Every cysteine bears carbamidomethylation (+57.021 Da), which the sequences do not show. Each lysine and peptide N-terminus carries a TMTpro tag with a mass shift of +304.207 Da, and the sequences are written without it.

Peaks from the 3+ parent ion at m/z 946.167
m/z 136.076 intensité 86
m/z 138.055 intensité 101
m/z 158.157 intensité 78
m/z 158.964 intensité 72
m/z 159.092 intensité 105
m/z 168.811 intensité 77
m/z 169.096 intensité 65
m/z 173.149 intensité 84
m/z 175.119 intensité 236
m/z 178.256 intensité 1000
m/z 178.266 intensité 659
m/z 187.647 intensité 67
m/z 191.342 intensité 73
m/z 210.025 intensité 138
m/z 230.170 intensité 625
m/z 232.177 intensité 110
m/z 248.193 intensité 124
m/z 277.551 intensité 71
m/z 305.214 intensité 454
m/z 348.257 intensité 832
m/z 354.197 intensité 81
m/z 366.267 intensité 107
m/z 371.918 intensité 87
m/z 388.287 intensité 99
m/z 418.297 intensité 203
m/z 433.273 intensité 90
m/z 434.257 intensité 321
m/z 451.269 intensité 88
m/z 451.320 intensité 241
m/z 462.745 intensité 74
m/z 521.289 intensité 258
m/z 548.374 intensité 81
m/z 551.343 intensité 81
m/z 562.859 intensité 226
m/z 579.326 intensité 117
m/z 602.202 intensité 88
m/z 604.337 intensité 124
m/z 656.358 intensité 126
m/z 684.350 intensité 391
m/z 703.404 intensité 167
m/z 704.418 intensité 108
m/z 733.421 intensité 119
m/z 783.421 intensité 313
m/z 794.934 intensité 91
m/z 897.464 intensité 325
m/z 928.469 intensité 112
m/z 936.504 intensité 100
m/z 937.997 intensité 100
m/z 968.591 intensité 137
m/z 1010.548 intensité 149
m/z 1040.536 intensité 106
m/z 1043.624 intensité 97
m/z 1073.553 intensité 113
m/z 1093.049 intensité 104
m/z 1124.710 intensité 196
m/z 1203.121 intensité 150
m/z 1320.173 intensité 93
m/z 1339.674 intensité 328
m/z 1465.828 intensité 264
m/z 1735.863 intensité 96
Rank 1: ESYVNLCSNPEDKLQIYR (99%)
Elemental formula: C112[13C]14H200N28[15N]4O39S
Monoisotopic mass: 2835.4722 Da
Bonds covered: 11 of 17
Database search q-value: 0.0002
Source protein: Cullin-5 (Cul5, Q9D5V5)
Organism: Mus musculus
Precursor neutral mass: 2835.479 Da
Order not shown by the fragments: C7-N9, P10-D12, K13-L14, I16-Y17
Marked peaks: imm. Y (136.076) | y_1 (175.119) | tag ion (305.214) | b_1 (434.257) | y_3 (451.269) | b_2 (521.289) | y_6^2+ (562.859) | y_4 (579.326) | a_3 (656.358) | b_3 (684.350) | y_9^2+ (733.421) | b_4 (783.421) | b_5 (897.464) | b_6 (1010.548) | y_6 (1124.710) | y_9 (1465.828)

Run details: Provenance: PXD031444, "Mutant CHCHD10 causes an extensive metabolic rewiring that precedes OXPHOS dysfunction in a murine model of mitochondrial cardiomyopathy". Biological source: Mus musculus. Sample conditions: material: heart. Proteolysis: trypsin. Fragmentation: HCD; instrument: Orbitrap Fusion Lumos.